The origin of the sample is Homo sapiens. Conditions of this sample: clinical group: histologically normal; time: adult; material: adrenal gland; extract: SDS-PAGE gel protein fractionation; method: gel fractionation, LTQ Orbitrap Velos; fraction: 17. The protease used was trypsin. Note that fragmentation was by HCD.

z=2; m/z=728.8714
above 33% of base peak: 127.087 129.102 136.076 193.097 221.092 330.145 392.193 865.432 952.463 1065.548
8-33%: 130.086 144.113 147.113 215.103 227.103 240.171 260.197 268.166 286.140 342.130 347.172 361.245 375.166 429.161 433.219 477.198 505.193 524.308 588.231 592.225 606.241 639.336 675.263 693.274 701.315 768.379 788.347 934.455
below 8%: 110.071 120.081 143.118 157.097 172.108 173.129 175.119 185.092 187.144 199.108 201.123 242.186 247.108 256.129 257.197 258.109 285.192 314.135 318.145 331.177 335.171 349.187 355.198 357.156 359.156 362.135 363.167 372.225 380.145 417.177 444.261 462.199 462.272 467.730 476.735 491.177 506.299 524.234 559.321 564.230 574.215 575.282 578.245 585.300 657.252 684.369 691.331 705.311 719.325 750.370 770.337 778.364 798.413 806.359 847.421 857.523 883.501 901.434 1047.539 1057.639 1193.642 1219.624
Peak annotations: 129.102 y_1-H2O+, 130.086 y_1-NH3+, 136.076 Y immonium, 147.113 y_1+, 157.097 internal-SP-CO, 173.129 internal-LS-CO, 185.092 internal-SP, 199.108 internal-PE-CO, 201.123 internal-LS, 227.103 internal-PE, 242.186 y_2-H2O+, 260.197 y_2+, 314.135 internal-SPE, 342.130 internal-PED, 361.245 y_3+, 362.135 internal-DYT-H2O, 375.166 b_3-NH3+, 380.145 internal-DYT, 392.193 b_3+, 429.161 internal-SPED, 433.219 y_7++, 467.730 y_8-H2O++, 476.735 y_8++, 505.193 internal-PEDY, 506.299 y_4-H2O+, 524.308 y_4+, 575.282 b_5-NH3+, 606.241 internal-PEDYT, 639.336 y_5+, 719.325 internal-PEDYTL, 750.370 y_6-H2O+, 768.379 y_6+, 847.421 y_7-H2O+, 865.432 y_7+, 934.455 y_8-H2O+, 952.463 y_8+, 1047.539 y_9-H2O+, 1065.548 y_9+, 1193.642 y_10+
Leading candidate: [+43.0058]-GYKLSPEDYTLK
Confidence: 85%
Runners-up: GYK[+43.0058]LSPEDYTLK (10%)
Elemental formula: C66H101N15O22; Precursor error: +2.5 ppm; Protein match: Cathepsin D (CTSD, P07339); Measured neutral mass: 1455.728 Da